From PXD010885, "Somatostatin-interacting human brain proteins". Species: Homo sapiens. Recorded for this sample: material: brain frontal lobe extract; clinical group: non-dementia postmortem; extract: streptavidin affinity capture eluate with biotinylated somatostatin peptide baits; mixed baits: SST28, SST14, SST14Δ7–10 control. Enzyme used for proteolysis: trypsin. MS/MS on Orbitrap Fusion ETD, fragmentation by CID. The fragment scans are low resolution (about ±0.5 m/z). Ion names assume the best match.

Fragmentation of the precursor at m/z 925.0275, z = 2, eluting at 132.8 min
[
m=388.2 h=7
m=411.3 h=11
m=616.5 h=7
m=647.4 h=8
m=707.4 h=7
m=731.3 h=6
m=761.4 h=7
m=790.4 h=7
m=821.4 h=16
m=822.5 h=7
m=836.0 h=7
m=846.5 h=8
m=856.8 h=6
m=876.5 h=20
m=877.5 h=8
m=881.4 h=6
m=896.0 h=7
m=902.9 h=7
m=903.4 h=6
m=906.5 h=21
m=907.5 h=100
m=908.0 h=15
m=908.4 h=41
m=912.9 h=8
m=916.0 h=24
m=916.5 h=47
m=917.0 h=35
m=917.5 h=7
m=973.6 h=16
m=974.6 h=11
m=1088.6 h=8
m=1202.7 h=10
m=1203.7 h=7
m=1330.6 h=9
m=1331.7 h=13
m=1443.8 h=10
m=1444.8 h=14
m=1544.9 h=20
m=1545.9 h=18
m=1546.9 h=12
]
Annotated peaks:
y_5: 616.5
y_8 +IML: 973.6
y_9 +D: 1088.6
y_10 +N: 1202.7
y_11 +Q: 1330.6
y_12 +I: 1443.8
b_3 +(itraq8)-TIQ: 647.4
b_4 +N: 761.4
b_5 +D: 876.5
prec-H2O^2: 916.5
prec-NH3^2: 917.0
b_5 M+1: 877.5
y_8 M+1: 974.6
y_10 M+1: 1203.7
Call: (itraq8)-TIQNDIMLLQLSR
Reliability: confident, 99%
Next best: -
Elemental formula: C73[13C]7H141N22[15N]O24S
Share of listed intensity explained: 34%
Species: Homo sapiens